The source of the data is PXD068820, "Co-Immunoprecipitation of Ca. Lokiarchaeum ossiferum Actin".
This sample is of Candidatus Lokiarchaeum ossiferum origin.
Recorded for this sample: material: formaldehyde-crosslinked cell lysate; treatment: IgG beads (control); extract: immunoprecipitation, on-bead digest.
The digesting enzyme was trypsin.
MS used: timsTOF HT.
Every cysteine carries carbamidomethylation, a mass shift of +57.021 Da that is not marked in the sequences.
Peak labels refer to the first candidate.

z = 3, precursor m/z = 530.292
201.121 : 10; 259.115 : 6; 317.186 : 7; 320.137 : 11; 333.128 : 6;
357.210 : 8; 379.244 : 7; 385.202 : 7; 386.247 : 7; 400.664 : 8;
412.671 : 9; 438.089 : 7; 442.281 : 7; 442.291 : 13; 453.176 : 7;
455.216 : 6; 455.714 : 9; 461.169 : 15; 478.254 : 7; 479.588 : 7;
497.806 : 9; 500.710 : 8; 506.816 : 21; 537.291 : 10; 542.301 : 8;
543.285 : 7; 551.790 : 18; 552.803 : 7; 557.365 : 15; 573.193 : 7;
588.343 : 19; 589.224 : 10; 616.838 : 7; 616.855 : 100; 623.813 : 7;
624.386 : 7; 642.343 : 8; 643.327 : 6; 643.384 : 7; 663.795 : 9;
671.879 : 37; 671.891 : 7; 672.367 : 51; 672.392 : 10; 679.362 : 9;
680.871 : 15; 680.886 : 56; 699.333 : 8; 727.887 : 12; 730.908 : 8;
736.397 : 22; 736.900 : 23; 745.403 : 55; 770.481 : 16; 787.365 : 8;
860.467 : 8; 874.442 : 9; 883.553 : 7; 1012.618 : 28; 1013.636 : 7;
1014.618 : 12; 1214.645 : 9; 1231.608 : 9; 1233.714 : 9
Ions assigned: 557.365 [y5] | 770.481 [y7 +GR] | 442.291 [y8++ +I] | 1012.618 [y9 +E] | 506.816 [y9++] | 588.343 [y10++ +Y] | 616.855 [y11++ +G] | 680.886 [y12++ +Q] | 745.403 [y13++ +E] | 497.806 [y9-H2O++] | 671.879 [y12-H2O++] | 672.367 [y12-NH3++] | 736.397 [y13-H2O++] | 736.900 [y13-NH3++] | 201.121 [a2]
Possible peptides: {"VEQGYEIGRPSLIK": "very strong"}
PTMs: none; Theoretical neutral mass: 1587.8621 Da; Intensity explained: 53%; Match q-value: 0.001; Protein match: PhzF family phenazine biosynthesis protein (NEF87_003859, A0ABY6HVN8); Position in protein: 245-258; Taxon: Candidatus Lokiarchaeum